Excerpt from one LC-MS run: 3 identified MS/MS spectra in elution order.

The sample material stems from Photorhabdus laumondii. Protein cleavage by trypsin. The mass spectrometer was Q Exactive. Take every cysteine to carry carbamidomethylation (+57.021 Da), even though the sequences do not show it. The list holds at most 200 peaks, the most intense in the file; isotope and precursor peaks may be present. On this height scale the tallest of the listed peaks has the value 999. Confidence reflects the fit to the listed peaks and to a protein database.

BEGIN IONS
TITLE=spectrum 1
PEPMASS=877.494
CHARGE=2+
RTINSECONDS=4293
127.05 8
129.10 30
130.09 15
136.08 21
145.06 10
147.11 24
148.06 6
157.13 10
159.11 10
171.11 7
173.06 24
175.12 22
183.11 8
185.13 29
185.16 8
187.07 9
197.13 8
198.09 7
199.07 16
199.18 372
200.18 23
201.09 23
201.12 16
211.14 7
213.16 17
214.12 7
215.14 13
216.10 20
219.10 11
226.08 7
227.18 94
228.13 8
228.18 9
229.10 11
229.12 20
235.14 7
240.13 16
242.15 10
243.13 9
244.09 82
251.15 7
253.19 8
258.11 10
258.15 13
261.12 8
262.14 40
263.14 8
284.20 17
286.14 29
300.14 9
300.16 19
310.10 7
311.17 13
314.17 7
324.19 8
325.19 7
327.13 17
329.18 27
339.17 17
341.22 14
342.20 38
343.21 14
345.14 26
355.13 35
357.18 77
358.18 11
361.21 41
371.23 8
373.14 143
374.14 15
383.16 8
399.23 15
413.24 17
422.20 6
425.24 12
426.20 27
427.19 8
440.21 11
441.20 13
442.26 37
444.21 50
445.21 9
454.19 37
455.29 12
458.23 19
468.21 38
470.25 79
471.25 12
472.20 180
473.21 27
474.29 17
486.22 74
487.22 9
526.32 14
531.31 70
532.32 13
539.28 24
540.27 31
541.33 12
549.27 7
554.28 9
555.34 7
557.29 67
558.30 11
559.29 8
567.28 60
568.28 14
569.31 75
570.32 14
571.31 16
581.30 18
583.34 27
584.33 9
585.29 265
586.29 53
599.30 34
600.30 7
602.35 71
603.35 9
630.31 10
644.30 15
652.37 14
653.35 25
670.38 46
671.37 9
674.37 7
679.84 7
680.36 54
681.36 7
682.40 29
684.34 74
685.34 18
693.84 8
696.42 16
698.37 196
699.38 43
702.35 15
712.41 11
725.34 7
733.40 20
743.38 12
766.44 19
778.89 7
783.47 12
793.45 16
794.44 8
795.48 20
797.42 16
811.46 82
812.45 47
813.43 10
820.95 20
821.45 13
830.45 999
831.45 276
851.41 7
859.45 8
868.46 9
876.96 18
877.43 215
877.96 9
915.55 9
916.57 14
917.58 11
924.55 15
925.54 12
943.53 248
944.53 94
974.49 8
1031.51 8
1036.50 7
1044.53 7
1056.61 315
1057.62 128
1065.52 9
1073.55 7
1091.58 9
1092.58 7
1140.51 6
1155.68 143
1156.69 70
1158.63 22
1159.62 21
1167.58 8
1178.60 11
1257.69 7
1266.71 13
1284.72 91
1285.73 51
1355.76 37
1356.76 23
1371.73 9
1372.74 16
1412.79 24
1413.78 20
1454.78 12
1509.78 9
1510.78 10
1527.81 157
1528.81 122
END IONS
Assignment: LIN[Deamidated]GAEVLIPMAGLVDK, firm, 99%
Chemical formula: C79H136N18O24S | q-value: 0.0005 | Protein match: Valine--tRNA ligase (valS, Q7MZ25) | Precursor neutral mass: 1752.973 Da
Annotated peaks:
m/z 147.11: y1
m/z 262.14: y2
m/z 361.21: y3
m/z 474.29: y4
m/z 531.31: y5
m/z 602.35: y6
m/z 733.40: y7
m/z 830.45: y8
m/z 943.53: y9
m/z 1056.61: y10
m/z 1155.68: y11
m/z 1284.72: y12
m/z 1355.76: y13
m/z 1412.79: y14
m/z 1527.81: y15
m/z 820.95: y16^2+
m/z 227.18: b2
m/z 342.20: b3
m/z 399.23: b4
m/z 599.30: b6
m/z 698.37: b7
m/z 811.46: b8
m/z 924.55: b9
m/z 129.10: y1-H2O
m/z 130.09: y1-NH3
m/z 1266.71: y12-H2O
m/z 1510.78: y15-NH3
m/z 324.19: b3-H2O
m/z 581.30: b6-H2O
m/z 680.36: b7-H2O
m/z 793.45: b8-H2O
m/z 199.18: a2
m/z 371.23: a4
m/z 571.31: a6
m/z 670.38: a7
m/z 783.47: a8
m/z 145.06: internal N[Deamidated]G-CO
m/z 171.11: internal GL
m/z 173.06: internal N[Deamidated]G
m/z 185.16: internal VL-CO
m/z 201.09: internal AE
m/z 201.12: internal IN[Deamidated]-CO
m/z 211.14: internal IP
m/z 213.16: internal VL
m/z 229.10: internal PM
m/z 229.12: internal IN[Deamidated]
m/z 242.15: internal AGL
m/z 244.09: internal N[Deamidated]GA
m/z 258.11: internal GAE
m/z 286.14: internal IN[Deamidated]G
m/z 300.14: internal PMA
m/z 300.16: internal AEV
m/z 341.22: internal AGLV
m/z 357.18: internal IN[Deamidated]GA
m/z 373.14: internal N[Deamidated]GAE
m/z 413.24: internal AEVL
m/z 455.29: internal EVLI
m/z 470.25: internal PMAGL
m/z 569.31: internal PMAGLV
m/z 200.18: a2 M+1
m/z 228.18: b2 M+1
m/z 263.14: y2 M+1
m/z 343.21: b3 M+1
m/z 358.18: internal IN[Deamidated]GA M+1
m/z 374.14: internal N[Deamidated]GAE M+1
m/z 471.25: internal PMAGL M+1
m/z 532.32: y5 M+1
m/z 570.32: internal PMAGLV M+1
m/z 600.30: b6 M+1
m/z 603.35: y6 M+1
m/z 671.37: a7 M+1
m/z 681.36: b7-H2O M+1
m/z 699.38: b7 M+1
m/z 794.44: b8-H2O M+1
m/z 821.45: y16^2+ M+1
m/z 831.45: y8 M+1
m/z 925.54: b9 M+1
m/z 944.53: y9 M+1
m/z 1057.62: y10 M+1
m/z 1156.69: y11 M+1
m/z 1285.73: y12 M+1
m/z 1356.76: y13 M+1
m/z 1413.78: y14 M+1
m/z 1528.81: y15 M+1

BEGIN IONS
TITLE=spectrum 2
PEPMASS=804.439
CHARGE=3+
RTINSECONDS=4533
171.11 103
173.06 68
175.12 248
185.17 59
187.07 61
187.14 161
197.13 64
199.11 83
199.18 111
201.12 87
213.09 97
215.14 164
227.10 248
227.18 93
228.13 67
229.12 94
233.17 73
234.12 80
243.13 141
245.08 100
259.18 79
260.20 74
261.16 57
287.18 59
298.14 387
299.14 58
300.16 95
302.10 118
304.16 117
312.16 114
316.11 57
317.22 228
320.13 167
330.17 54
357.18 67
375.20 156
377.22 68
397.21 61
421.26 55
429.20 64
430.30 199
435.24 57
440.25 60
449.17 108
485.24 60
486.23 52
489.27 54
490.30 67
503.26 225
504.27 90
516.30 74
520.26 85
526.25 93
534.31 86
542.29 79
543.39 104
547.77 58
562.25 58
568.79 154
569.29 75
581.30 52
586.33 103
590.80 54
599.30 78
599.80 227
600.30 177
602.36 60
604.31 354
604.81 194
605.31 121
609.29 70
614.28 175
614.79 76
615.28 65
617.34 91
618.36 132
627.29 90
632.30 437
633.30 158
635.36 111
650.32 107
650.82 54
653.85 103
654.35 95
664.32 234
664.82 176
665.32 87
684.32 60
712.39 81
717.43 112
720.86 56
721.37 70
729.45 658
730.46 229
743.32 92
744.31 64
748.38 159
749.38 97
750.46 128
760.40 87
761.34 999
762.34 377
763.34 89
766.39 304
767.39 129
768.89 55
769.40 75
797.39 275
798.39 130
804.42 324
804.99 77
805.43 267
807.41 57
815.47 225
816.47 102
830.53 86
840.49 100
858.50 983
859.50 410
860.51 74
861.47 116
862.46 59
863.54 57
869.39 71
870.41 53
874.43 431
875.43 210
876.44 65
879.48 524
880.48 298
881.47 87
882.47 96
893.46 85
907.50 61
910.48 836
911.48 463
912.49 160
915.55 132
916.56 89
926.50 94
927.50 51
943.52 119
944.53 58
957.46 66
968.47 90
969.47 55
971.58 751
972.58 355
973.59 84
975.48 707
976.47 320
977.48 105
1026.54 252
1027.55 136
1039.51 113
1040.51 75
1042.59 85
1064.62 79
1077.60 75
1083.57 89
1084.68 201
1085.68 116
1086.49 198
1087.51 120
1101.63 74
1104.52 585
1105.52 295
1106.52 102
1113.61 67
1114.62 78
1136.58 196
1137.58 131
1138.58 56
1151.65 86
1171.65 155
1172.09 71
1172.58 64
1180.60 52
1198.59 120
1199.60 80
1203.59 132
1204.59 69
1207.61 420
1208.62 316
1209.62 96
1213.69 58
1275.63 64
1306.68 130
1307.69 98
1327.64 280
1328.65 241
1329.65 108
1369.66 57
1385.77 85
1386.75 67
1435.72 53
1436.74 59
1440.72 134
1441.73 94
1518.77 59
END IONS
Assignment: PVHTVTMLFGDELIEGEILGIK, firm, 99%
Chemical formula: C110H179N25O33S | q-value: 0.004 | Protein match: Glycine--tRNA ligase beta subunit (glyS, Q7MB99) | Precursor neutral mass: 2410.295 Da
Annotated peaks:
m/z 260.20: y2
m/z 317.22: y3
m/z 430.30: y4
m/z 543.39: y5
m/z 729.45: y7
m/z 858.50: y8
m/z 971.58: y9
m/z 1385.77: y13
m/z 197.13: b2
m/z 435.24: b4
m/z 534.31: b5
m/z 635.36: b6
m/z 766.39: b7
m/z 879.48: b8
m/z 440.25: b8^2+
m/z 1026.54: b9
m/z 1083.57: b10
m/z 542.29: b10^2+
m/z 1198.59: b11
m/z 599.80: b11^2+
m/z 1327.64: b12
m/z 664.32: b12^2+
m/z 1440.72: b13
m/z 720.86: b13^2+
m/z 840.49: y8-H2O
m/z 617.34: b6-H2O
m/z 748.38: b7-H2O
m/z 861.47: b8-H2O
m/z 300.16: internal IEG
m/z 302.10: internal GDE
m/z 316.11: internal EGE
m/z 320.13: internal FGD
m/z 429.20: internal IEGE
m/z 449.17: internal FGDE
m/z 600.30: b11^2+ M+1
m/z 664.82: b12^2+ M+1
m/z 665.32: b12^2+ M+2
m/z 721.37: b13^2+ M+1
m/z 730.46: y7 M+1
m/z 749.38: b7-H2O M+1
m/z 767.39: b7 M+1
m/z 859.50: y8 M+1
m/z 860.51: y8 M+2
m/z 862.46: b8-H2O M+1
m/z 880.48: b8 M+1
m/z 881.47: b8 M+2
m/z 882.47: b8 M+3
m/z 972.58: y9 M+1
m/z 973.59: y9 M+2
m/z 1027.55: b9 M+1
m/z 1199.60: b11 M+1
m/z 1328.65: b12 M+1
m/z 1329.65: b12 M+2
m/z 1386.75: y13 M+1
m/z 1441.73: b13 M+1

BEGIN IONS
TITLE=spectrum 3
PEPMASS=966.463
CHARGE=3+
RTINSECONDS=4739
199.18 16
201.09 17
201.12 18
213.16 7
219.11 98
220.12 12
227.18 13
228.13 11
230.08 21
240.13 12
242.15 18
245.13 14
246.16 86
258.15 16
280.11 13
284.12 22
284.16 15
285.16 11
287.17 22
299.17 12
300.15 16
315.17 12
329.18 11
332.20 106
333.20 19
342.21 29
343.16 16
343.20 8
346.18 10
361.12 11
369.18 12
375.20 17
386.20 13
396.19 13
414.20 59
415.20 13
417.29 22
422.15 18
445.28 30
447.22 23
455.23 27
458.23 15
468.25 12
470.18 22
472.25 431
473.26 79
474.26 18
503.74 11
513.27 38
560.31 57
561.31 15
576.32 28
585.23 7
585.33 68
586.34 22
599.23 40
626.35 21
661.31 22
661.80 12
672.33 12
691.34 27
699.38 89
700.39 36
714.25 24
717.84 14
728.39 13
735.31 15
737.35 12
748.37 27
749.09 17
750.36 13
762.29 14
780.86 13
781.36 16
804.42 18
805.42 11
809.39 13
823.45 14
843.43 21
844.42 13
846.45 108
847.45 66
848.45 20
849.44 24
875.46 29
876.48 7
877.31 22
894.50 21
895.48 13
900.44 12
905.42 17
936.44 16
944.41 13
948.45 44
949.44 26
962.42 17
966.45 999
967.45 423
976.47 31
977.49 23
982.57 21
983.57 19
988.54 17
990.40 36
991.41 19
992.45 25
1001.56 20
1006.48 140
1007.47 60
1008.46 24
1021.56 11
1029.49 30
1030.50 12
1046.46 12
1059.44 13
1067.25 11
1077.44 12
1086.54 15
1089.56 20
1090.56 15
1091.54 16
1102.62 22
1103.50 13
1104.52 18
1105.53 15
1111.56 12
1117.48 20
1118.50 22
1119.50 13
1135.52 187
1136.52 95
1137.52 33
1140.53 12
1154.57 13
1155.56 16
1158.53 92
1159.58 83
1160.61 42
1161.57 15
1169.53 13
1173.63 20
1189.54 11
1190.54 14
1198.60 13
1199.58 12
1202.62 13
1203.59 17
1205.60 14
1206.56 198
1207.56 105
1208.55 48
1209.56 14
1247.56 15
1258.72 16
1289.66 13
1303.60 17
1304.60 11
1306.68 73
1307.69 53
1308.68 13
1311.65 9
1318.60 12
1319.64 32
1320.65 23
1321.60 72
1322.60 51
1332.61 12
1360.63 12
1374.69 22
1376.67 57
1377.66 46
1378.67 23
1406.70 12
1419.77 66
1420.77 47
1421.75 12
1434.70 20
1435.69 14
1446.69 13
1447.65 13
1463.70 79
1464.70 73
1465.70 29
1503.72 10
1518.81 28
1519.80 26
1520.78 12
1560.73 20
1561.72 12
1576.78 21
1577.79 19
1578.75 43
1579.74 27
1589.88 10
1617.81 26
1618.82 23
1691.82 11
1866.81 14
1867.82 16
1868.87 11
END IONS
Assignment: FAIIDPAN[Deamidated]GEEYLSGLAECFNLPEAR, good, 95%
Chemical formula: C129H193N31O43S | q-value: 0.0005 | Protein match: Acetate kinase (ackA, Q7N2I1) | Precursor neutral mass: 2896.367 Da
Annotated peaks:
m/z 246.16: y2
m/z 375.20: y3
m/z 472.25: y4
m/z 585.33: y5
m/z 699.38: y6
m/z 846.45: y7
m/z 1006.48: y8
m/z 503.74: y8^2+
m/z 1135.52: y9
m/z 1206.56: y10
m/z 1319.64: y11
m/z 1376.67: y12
m/z 1463.70: y13
m/z 1576.78: y14
m/z 1868.87: y16
m/z 1169.53: y21^2+
m/z 219.11: b2
m/z 332.20: b3
m/z 445.28: b4
m/z 560.31: b5
m/z 843.43: b8
m/z 900.44: b9
m/z 1029.49: b10
m/z 1158.53: b11
m/z 1321.60: b12
m/z 1578.75: b15
m/z 1691.82: b16
m/z 455.23: y4-NH3
m/z 1118.50: y9-NH3
m/z 1189.54: y10-NH3
m/z 1140.53: b11-H2O
m/z 1303.60: b12-H2O
m/z 1503.72: b14-H2O
m/z 1560.73: b15-H2O
m/z 417.29: a4
m/z 966.45: precursor^3+
m/z 199.18: internal II-CO
m/z 201.09: internal AE
m/z 201.12: internal LS
m/z 227.18: internal II
m/z 228.13: internal NL
m/z 240.13: internal LSG-H2O
m/z 242.15: internal GLA
m/z 258.15: internal LSG
m/z 284.12: internal DPA
m/z 329.18: internal SGLA
m/z 342.21: internal IID
m/z 361.12: internal AEC
m/z 422.15: internal EEY
m/z 470.18: internal PAN[Deamidated]GE
m/z 599.23: internal PAN[Deamidated]GEE
m/z 220.12: b2 M+1
m/z 333.20: b3 M+1
m/z 473.26: y4 M+1
m/z 474.26: y4 M+2
m/z 561.31: b5 M+1
m/z 586.34: y5 M+1
m/z 700.39: y6 M+1
m/z 844.42: b8 M+1
m/z 847.45: y7 M+1
m/z 848.45: y7 M+2
m/z 1007.47: y8 M+1
m/z 1008.46: y8 M+2
m/z 1030.50: b10 M+1
m/z 1119.50: y9-NH3 M+1
m/z 1136.52: y9 M+1
m/z 1137.52: y9 M+2
m/z 1190.54: y10-NH3 M+1
m/z 1207.56: y10 M+1
m/z 1208.55: y10 M+2
m/z 1209.56: y10 M+3
m/z 1304.60: b12-H2O M+1
m/z 1320.65: y11 M+1
m/z 1322.60: b12 M+1
m/z 1377.66: y12 M+1
m/z 1378.67: y12 M+2
m/z 1464.70: y13 M+1
m/z 1465.70: y13 M+2
m/z 1561.72: b15-H2O M+1
m/z 1577.79: y14 M+1
m/z 1579.74: b15 M+1